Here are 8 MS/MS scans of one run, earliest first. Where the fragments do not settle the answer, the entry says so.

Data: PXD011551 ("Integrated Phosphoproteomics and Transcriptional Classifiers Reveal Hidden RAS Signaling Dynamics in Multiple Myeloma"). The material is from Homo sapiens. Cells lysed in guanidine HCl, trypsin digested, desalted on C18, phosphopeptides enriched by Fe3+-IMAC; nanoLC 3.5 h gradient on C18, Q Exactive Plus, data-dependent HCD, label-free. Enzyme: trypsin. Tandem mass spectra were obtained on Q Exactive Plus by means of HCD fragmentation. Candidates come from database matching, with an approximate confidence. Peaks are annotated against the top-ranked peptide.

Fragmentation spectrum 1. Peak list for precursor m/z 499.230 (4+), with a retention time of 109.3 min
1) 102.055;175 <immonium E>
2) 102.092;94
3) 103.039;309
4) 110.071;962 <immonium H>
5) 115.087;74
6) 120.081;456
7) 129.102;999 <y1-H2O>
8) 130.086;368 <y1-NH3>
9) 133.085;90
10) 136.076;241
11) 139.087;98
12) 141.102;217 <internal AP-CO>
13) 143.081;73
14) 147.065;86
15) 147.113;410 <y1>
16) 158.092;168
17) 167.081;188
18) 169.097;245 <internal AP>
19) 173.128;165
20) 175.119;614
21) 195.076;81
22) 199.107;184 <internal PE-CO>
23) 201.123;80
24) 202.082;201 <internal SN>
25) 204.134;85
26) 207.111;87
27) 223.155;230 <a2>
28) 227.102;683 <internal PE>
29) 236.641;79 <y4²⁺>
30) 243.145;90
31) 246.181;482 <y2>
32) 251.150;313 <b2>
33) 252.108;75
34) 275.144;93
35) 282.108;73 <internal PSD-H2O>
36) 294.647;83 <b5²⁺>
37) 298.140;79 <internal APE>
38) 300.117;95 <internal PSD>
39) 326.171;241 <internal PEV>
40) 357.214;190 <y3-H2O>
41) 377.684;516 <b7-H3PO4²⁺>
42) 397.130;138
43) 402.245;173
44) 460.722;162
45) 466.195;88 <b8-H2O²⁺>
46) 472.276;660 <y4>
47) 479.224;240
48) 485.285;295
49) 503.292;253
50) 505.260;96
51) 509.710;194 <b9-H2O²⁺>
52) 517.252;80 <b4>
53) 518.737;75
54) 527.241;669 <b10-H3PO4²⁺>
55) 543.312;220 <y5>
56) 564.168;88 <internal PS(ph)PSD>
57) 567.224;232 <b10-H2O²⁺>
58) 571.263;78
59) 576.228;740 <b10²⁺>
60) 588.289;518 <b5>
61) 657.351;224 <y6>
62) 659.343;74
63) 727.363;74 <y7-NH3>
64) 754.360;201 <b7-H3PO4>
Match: HLEHAPS(ph)PSDVSNAPEVK
Certainty: very likely, 95%
Cleavages seen: 9 of 17
Residues whose order the peaks leave open: H1-L2, E3-H4, P6-D10, V11-S12, P15-E16

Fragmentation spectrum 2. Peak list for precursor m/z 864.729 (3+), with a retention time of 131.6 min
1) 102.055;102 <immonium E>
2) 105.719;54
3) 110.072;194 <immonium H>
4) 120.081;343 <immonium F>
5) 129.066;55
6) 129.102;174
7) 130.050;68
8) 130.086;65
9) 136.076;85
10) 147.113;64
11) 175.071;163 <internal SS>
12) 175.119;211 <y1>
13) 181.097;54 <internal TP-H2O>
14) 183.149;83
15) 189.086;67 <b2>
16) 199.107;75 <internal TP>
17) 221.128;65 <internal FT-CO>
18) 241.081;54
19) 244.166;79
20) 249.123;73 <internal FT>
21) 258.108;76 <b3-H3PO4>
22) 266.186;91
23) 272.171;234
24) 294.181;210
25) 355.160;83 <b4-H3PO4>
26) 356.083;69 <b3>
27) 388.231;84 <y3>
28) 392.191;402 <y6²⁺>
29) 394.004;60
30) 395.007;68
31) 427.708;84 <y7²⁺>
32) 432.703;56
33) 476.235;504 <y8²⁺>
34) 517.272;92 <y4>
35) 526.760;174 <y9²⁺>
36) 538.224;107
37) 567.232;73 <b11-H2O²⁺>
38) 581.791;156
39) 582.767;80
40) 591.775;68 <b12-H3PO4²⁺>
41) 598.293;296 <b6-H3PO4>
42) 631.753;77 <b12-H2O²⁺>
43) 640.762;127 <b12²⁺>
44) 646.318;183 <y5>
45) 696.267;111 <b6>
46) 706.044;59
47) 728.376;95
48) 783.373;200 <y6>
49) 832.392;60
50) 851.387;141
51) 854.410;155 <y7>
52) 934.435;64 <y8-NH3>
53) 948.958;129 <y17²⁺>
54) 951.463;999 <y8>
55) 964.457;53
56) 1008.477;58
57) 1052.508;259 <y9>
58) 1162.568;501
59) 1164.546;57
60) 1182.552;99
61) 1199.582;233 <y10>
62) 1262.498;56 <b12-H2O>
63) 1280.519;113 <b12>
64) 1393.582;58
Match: TSS(ph)PRSPPSSSEIFTPAHEENVR
Certainty: likely, 70%
Next best: TS(ph)SPRSPPSSSEIFTPAHEENVR (long shot, 15%); TSSPRS(ph)PPSSSEIFTPAHEENVR (long shot, 15%)
The fragments leave the site open.

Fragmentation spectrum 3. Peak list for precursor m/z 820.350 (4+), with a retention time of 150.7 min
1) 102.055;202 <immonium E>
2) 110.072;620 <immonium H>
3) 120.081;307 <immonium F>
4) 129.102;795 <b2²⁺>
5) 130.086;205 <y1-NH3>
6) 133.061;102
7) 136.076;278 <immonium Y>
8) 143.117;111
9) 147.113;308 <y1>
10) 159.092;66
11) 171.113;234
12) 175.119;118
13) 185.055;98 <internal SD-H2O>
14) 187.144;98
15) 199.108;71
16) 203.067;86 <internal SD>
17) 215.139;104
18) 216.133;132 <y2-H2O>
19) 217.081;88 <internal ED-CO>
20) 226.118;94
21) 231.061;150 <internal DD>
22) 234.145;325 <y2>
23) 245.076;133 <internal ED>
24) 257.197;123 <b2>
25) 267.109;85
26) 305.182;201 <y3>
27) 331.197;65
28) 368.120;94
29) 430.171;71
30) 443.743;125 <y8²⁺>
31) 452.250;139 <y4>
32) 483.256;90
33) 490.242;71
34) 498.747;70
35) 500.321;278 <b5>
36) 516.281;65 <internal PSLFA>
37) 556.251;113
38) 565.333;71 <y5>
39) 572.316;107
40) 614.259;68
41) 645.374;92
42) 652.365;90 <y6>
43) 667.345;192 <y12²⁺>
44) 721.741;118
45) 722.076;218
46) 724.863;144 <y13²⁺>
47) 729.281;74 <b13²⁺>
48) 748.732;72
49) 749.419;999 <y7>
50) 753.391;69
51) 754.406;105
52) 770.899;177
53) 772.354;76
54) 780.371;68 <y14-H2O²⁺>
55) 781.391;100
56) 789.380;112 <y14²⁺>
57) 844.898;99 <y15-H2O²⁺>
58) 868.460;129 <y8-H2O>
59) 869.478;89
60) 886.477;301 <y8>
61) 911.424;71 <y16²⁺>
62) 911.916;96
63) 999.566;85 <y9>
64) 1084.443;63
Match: KKSGVS(ph)SDNEDDDDEEDGNYLHPSLFASK
Certainty: toss-up, 50%
Next best: KKSGVSS(ph)DNEDDDDEEDGNYLHPSLFASK (toss-up, 40%); KKS(ph)GVSSDNEDDDDEEDGNYLHPSLFASK (long shot, 10%)
The fragments leave the site open.

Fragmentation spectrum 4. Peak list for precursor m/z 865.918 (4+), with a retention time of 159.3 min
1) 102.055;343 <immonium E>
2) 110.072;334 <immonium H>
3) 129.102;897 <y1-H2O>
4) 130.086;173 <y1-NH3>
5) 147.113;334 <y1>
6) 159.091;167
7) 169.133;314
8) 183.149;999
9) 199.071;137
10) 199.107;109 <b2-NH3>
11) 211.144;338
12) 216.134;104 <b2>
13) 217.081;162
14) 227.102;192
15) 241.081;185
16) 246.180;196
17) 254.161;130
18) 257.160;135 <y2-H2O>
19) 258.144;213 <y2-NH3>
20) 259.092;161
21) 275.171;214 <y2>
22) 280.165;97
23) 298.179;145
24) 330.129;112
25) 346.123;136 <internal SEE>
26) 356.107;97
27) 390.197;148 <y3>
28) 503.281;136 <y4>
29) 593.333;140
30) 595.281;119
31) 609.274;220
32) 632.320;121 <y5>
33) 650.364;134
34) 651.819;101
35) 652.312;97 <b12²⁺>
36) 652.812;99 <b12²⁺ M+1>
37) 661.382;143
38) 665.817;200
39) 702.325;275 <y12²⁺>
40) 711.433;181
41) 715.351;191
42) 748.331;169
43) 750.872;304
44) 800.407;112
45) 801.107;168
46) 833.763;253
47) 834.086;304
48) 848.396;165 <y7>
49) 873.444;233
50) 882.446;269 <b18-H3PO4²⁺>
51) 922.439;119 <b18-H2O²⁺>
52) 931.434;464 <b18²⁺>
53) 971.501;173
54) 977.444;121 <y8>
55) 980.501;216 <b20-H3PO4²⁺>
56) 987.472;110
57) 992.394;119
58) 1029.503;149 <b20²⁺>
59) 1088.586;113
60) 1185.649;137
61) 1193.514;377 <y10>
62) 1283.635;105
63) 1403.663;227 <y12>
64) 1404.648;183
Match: SKKSS(ph)VSDAPVHITASGEPVPISEESEELDQK
Certainty: long shot, 30%
Next best: SKKS(ph)SVSDAPVHITASGEPVPISEESEELDQK (long shot, 30%); SKKSSVS(ph)DAPVHITASGEPVPISEESEELDQK (long shot, 20%)
The fragments leave the site open.

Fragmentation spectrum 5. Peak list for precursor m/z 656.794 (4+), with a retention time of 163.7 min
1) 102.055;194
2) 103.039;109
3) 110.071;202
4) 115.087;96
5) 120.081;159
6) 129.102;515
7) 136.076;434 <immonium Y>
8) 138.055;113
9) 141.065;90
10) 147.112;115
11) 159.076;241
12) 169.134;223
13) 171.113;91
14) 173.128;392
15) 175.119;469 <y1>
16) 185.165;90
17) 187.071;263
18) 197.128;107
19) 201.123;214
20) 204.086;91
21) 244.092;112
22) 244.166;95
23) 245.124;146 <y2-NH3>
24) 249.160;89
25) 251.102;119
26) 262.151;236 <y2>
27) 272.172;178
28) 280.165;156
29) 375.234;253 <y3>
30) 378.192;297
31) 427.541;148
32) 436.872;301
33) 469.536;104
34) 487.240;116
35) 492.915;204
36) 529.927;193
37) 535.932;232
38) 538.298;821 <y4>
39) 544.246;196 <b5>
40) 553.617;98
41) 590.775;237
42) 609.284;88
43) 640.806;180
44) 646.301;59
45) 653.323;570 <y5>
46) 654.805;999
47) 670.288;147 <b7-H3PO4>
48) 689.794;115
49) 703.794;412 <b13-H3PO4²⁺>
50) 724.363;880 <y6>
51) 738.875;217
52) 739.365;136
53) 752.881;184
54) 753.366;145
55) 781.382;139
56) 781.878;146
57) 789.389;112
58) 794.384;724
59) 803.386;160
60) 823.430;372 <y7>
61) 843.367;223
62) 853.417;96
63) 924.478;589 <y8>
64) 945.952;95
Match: GNRTDGS(ph)IS(ph)GDRQPVTVADYISR
Certainty: very likely, 95%
Cleavages seen: 9 of 22
Residues whose order the peaks leave open: G1-D5, G6-V15

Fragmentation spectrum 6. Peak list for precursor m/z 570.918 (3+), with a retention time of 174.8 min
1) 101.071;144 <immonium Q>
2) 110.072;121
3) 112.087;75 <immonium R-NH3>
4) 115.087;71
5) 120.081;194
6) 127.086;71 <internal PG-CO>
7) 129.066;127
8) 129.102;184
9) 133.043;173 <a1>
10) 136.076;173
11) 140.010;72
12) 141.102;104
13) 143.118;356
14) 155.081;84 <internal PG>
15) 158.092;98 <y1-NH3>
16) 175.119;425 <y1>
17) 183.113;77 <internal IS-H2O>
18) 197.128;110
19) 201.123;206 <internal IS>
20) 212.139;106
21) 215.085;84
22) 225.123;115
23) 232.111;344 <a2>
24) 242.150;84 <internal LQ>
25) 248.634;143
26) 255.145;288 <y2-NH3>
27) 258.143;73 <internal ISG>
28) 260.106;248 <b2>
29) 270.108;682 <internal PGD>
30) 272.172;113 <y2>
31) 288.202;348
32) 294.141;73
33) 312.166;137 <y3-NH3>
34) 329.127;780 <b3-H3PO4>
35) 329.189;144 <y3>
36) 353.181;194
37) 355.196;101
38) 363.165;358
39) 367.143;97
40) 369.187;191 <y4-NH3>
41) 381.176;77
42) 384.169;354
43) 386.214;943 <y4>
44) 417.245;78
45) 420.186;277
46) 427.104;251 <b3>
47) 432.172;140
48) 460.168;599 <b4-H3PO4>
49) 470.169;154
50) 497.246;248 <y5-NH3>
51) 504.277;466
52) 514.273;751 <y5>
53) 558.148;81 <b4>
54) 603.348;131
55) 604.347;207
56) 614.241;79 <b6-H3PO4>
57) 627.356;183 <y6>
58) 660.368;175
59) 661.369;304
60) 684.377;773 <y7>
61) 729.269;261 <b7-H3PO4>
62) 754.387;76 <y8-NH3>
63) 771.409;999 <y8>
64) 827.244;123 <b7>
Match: C(cam)VS(ph)MPGDISGLQGGPR
Certainty: near certain, 99%
Cleavages seen: 12 of 15
Residues whose order the peaks leave open: C1-V2, P5-D7

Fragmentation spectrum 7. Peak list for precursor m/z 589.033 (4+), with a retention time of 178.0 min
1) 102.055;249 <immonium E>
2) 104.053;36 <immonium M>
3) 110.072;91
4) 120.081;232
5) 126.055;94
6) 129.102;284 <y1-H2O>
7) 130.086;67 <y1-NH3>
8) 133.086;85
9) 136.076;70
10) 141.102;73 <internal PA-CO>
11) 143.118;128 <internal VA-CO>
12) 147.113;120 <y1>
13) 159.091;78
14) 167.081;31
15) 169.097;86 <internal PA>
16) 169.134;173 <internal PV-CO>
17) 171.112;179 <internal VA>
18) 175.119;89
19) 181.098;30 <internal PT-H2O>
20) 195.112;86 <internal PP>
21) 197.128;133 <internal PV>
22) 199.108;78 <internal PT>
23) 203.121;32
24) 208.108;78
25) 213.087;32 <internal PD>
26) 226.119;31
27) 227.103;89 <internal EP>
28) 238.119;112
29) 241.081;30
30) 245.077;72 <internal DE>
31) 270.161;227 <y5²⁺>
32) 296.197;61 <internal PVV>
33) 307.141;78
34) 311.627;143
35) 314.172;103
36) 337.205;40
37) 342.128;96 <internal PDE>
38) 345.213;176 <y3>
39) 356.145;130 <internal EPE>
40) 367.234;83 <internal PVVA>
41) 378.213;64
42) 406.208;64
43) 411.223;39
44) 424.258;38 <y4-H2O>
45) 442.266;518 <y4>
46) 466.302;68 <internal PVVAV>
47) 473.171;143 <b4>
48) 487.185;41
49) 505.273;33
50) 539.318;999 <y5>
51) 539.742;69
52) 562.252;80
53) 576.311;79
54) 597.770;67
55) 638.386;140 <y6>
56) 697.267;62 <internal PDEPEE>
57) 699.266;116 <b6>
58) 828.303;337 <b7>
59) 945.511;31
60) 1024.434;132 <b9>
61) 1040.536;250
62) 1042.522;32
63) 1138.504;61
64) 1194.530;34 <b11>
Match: MPDEPEEPVVAVSS(ph)PAVPPPTK
Certainty: toss-up, 60%
Next best: MPDEPEEPVVAVS(ph)SPAVPPPTK (long shot, 30%)
The fragments leave the site open.

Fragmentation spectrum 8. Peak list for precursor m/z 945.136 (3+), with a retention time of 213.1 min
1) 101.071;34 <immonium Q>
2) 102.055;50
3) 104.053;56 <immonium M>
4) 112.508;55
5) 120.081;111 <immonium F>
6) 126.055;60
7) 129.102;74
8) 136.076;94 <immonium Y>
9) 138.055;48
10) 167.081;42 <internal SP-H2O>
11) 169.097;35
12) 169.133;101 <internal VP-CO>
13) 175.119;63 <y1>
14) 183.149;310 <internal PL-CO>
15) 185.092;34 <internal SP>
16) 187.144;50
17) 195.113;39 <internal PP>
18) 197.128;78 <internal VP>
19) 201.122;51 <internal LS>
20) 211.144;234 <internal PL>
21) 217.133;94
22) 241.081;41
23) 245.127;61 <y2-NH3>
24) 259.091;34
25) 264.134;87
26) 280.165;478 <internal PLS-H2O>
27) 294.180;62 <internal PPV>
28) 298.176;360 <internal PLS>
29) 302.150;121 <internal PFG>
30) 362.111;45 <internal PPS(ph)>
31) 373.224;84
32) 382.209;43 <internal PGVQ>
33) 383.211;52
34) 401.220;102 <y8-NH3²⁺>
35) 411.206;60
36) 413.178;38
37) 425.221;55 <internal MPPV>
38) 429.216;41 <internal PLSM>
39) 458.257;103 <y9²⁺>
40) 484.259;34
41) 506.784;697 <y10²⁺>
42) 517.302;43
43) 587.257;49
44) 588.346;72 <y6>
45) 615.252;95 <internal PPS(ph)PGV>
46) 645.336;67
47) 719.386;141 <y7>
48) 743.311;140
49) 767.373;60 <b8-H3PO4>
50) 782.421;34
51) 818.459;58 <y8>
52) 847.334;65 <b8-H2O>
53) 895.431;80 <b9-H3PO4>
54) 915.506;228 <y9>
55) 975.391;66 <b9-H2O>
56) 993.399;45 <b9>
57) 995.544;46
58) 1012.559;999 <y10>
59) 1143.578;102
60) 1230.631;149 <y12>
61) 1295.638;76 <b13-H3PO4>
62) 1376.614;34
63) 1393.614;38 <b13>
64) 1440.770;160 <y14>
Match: YSPPS(ph)PGVQPFGVPLSMPPVMAAALSR
Certainty: toss-up, 50%
Next best: YS(ph)PPSPGVQPFGVPLSMPPVMAAALSR (long shot, 35%)
The fragments leave the site open.